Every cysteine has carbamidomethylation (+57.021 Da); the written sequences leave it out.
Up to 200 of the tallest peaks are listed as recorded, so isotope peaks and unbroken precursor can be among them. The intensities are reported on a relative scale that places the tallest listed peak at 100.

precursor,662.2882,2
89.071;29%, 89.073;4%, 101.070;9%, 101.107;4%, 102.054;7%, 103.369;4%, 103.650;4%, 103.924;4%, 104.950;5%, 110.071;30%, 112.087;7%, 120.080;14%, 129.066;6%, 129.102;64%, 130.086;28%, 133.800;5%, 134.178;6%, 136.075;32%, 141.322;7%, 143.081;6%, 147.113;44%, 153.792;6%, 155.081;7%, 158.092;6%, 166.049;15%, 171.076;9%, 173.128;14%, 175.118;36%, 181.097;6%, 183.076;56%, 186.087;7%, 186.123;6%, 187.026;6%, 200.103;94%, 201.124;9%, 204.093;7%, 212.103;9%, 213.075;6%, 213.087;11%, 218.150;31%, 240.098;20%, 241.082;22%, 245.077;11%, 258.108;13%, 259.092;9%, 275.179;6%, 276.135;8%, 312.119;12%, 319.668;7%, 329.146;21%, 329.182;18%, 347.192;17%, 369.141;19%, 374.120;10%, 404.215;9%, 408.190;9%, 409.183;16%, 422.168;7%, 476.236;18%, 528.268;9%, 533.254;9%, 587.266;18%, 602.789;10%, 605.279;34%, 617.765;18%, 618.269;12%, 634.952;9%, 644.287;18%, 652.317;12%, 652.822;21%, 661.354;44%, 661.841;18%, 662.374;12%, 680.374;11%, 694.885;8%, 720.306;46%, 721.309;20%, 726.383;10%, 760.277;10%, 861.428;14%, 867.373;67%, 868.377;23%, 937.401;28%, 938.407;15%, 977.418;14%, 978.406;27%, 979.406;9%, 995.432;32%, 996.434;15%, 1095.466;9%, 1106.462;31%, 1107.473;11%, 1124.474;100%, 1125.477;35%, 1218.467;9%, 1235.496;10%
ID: AQEQFDEEEAK (prob. 99%)
Modifications: none
Molecular formula: C55H82N14O24
Calculated monoisotopic mass: 1322.5626 Da
Share of listed intensity explained: 62%
Cleavages seen: 9 of 10
Protein: Signal recognition particle protein (ffh, A0A2M8TPJ8)
Protein's organism: Prevotella intermedia
Residues whose order the peaks leave open: A1-Q2
Peak identities: 101.070 is imm(Q), 101.107 is imm(K), 102.054 is imm(E), 120.080 is imm(F), 129.102 is y1-H2O, 130.086 is y1-NH3, 147.113 is y1, 183.076 is b2-NH3, 200.103 is b2, 201.124 is y2-NH3, 218.150 is y2, 240.098 is QE-H2O internal, 241.082 is EE-H2O internal, 245.077 is DE internal, 258.108 is QE internal, 259.092 is EE internal, 276.135 is QF internal, 312.119 is b3-NH3, 329.146 is b3, 329.182 is y3-H2O, 347.192 is y3, 374.120 is DEE internal, 476.236 is y4, 587.266 is y5-H2O, 605.279 is y5, 617.765 is y10-H2O++, 618.269 is y10-H2O++ isotope, 720.306 is y6, 721.309 is y6 isotope, 867.373 is y7, 868.377 is y7 isotope, 977.418 is y8-H2O, 978.406 is y8-NH3, 979.406 is y8-NH3 isotope, 995.432 is y8, 996.434 is y8 isotope, 1106.462 is y9-H2O, 1107.473 is y9-H2O isotope, 1124.474 is y9, 1125.477 is y9 isotope, 1235.496 is y10-NH3

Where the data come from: The sample was obtained from Prevotella intermedia ATCC 25611 = DSM 20706. Recorded for this sample: strain: ATCC 25611; medium: brain-heart infusion and tryptic soy broth with hemin, vitamin K and cysteine; time: 24 h growth. Enzymatic digestion was performed using trypsin. Instrument = Orbitrap Fusion Lumos.